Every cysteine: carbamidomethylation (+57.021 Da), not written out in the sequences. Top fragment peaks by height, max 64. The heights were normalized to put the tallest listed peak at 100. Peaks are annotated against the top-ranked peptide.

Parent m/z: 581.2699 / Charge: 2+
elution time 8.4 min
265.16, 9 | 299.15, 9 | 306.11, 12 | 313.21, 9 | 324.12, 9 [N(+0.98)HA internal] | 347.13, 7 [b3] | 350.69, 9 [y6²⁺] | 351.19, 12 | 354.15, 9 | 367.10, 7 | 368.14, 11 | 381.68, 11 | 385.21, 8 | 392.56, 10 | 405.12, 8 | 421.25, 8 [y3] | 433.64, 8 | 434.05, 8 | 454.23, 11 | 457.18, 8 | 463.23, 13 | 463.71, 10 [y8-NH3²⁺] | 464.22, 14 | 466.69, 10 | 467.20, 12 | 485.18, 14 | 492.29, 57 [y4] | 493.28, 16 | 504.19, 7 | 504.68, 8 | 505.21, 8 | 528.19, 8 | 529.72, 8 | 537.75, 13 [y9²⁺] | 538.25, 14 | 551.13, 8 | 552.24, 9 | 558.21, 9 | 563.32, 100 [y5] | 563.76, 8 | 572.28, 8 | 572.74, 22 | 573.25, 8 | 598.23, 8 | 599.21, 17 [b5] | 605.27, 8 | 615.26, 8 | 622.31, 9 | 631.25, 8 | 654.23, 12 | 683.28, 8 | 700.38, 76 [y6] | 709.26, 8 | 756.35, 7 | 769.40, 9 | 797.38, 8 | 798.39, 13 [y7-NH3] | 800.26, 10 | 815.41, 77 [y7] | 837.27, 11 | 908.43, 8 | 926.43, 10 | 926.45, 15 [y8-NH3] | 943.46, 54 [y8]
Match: SMQN(+0.98)HAAVFR, 99%
Modifications: deamidation on N4
Monoisotopic mass: 1160.5397 Da
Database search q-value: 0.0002
Observed mass: 1160.525 Da

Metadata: Sample details: organism: Macaca fascicularis; material: sperm. Cleavage enzyme: trypsin. Measurements were performed with timsTOF Pro as the instrument.